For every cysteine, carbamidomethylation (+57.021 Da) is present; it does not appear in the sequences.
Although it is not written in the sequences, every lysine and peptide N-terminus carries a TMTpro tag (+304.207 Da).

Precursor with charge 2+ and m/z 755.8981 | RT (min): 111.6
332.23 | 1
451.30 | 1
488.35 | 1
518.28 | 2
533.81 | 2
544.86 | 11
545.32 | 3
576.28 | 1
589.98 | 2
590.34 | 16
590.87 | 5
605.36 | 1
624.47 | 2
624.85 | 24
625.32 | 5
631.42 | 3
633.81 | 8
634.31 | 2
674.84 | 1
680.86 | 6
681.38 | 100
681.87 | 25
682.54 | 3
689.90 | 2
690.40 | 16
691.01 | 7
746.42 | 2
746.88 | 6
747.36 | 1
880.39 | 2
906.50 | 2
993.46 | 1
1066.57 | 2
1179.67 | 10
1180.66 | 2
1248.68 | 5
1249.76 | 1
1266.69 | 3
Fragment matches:
m/z 332.23: y3+
m/z 631.42: b3+
m/z 746.42: b4+
m/z 746.88: parent-H2O++
m/z 880.39: y7+
m/z 906.50: b5+
m/z 1066.57: b6+
m/z 1179.67: b7+
m/z 1180.66: b7+ 13C
m/z 1248.68: b8-H2O+
m/z 1266.69: b8+
First choice: NVLDCCISLL 0.90
Calculated monoisotopic mass: 1509.7856 Da | Matched intensity: 14% | Observed mass: 1509.782 Da | Termini: one end was not made by the enzyme | Order taken from the database: N1-L3

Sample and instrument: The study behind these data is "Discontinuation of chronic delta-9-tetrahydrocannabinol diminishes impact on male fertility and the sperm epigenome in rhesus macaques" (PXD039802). This one is from Macaca mulatta. Recorded for this sample: run type: fraction series; material: seminal fluid; mixed conditions: pre-THC, moderate THC, heavy THC and post-discontinuation samples plus pooled reference. The digestion used trypsin. Tandem mass spectra were obtained on Orbitrap Fusion. The fragment scans are low resolution (about ±0.5 m/z).